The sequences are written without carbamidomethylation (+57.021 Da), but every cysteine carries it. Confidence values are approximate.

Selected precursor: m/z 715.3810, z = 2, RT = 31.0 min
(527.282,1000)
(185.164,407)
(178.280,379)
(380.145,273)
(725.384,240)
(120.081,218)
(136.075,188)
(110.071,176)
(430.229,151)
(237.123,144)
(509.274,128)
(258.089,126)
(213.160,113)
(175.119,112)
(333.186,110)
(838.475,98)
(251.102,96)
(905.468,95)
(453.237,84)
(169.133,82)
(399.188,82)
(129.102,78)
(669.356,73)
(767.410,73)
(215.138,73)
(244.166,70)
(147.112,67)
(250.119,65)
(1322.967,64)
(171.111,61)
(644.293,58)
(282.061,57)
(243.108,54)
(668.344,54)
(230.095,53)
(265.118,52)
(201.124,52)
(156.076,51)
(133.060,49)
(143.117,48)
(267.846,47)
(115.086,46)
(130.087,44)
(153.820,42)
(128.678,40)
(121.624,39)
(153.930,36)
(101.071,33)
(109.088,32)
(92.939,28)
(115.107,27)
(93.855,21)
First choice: VITYDLPTPPGEK (high, 99%)
Molecular formula: C66H104N14O21
Precursor error: -1.8 ppm
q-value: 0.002
Organism: Homo sapiens
Neutral mass: 1428.747 Da
Peptide ends: one end was not made by the enzyme
Interpreted peaks: y1 147.112, y4 430.229, y5 527.282, y7 725.384, y8 838.475, b2 213.160, y1-H2O 129.102, y1-NH3 130.087, y5-H2O 509.274, a2 185.164, internal IT 215.138, internal TY-CO 237.123, internal TY 265.118, internal TYD 380.145, Y immonium 136.075

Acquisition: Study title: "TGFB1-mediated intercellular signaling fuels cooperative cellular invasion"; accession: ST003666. Organism(s): Homo sapiens. The study asks how leader and follower cell subpopulations, isolated from a collectively invading cancer cell population by image-guided selection (SaGA), communicate during cooperative invasion. Conditioned media from the two subpopulations were compared by label-free proteomics to define differences in their secreted proteins. Recorded for this sample: material: conditioned medium; strain: follower subpopulation. Proteolytic enzyme: trypsin. Setup: Thermo Orbitrap Fusion Lumos Tribrid, HCD.